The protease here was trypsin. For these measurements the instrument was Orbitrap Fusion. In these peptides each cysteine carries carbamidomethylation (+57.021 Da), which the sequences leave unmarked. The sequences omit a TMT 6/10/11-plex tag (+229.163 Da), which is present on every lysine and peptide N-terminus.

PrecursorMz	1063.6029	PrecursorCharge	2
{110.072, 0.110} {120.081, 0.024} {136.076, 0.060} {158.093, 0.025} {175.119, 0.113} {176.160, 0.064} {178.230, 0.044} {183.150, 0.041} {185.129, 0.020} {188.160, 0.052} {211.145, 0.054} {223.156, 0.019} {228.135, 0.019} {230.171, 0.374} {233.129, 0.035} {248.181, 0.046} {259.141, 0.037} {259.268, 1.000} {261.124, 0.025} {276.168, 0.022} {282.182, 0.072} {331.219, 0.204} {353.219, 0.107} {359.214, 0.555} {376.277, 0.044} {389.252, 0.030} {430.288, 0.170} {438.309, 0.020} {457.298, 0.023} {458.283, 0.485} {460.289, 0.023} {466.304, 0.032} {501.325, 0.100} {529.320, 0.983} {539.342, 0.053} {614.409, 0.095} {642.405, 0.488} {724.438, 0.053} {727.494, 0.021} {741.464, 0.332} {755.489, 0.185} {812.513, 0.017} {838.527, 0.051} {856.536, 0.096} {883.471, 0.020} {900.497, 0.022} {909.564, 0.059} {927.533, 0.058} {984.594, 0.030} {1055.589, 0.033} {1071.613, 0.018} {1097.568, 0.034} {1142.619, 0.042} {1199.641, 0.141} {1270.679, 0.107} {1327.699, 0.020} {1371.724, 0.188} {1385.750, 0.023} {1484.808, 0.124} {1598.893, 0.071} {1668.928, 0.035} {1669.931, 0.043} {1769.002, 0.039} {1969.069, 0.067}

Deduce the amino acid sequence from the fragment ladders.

Neutral mass 2125.191 Da (precursor m/z 1063.6029, 2+).

y ions, from the C-terminus, starting at water plus a proton (19.018):
y1 175.119: +156.101 = R
y2 276.168: +101.049 = T
y3 389.252: +113.084 = L/I
y4 460.289: +71.037 = A
y? 741.464: +281.175 = a gap, not read here
y? 927.533: +186.069 = tentatively W, or A + D, or E + G, order unknown
y? 1055.589: +128.056 = Q
y? 1142.619: +87.030 = S
y? 1199.641: +57.022 = G
y? 1270.679: +71.038 = A
y? 1371.724: +101.045 = T
y? 1484.808: +113.084 = L/I
y? 1668.928: +184.120 = tentatively A + L/I, order unknown
Gap from the last y ion to MH+: 457.27 = tentatively D + L/I, or E + V, or M + P, after taking off the terminal +229.16, order unknown

In the b series, reading runs from the N-terminus and begins at a proton (1.007):
b1 359.214: +358.207 = E with the terminal +229.16
b2 458.283: +99.069 = V
b3 529.320: +71.037 = A
b4 642.405: +113.085 = L/I
b5 755.489: +113.084 = L/I
b6 856.536: +101.047 = T
b? 984.594: +128.058 = tentatively Q, or A + G, order unknown
b? 1385.750: +401.156 = a gap, not read here

The steps fix EVALLTAGSQ<gap 186.069><gap 281.175>ALTR, where a mass stands for residues that they leave open. Read L as L or I.

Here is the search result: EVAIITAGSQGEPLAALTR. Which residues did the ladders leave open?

186.069 = GE (calculated 186.064)
281.175 = PLA (calculated 281.174)
Its calculated mass is 2125.195 Da, and the precursor gives 2125.191.

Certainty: very high
Ion assignments:
| m/z | ion |
|---|---|
| 158.093 | y1-NH3+ |
| 175.119 | y1+ |
| 183.150 | internal PL-CO |
| 185.129 | internal AI |
| 211.145 | internal PL |
| 230.171 | whole tag |
| 259.141 | y2-NH3+ |
| 276.168 | y2+ |
| 282.182 | internal PLA |
| 331.219 | a1+ |
| 353.219 | internal PLAA |
| 359.214 | b1+ |
| 389.252 | y3+ |
| 430.288 | a2+ |
| 458.283 | b2+ |
| 460.289 | y4+ |
| 466.304 | internal PLAAL |
| 501.325 | a3+ |
| 529.320 | b3+ |
| 614.409 | a4+ |
| 642.405 | b4+ |
| 724.438 | y7-NH3+ |
| 727.494 | a5+ |
| 741.464 | y7+ |
| 755.489 | b5+ |
| 838.527 | b6-H2O+ |
| 856.536 | b6+ |
| 909.564 | b7-H2O+ |
| 927.533 | y9+ |
| 984.594 | b8+ |
| 1055.589 | y10+ |
| 1142.619 | y11+ |
| 1199.641 | y12+ |
| 1270.679 | y13+ |
| 1371.724 | y14+ |
| 1385.750 | b12+ |
| 1484.808 | y15+ |
| 1668.928 | y17+ |
| 1669.931 | y17+ 13C |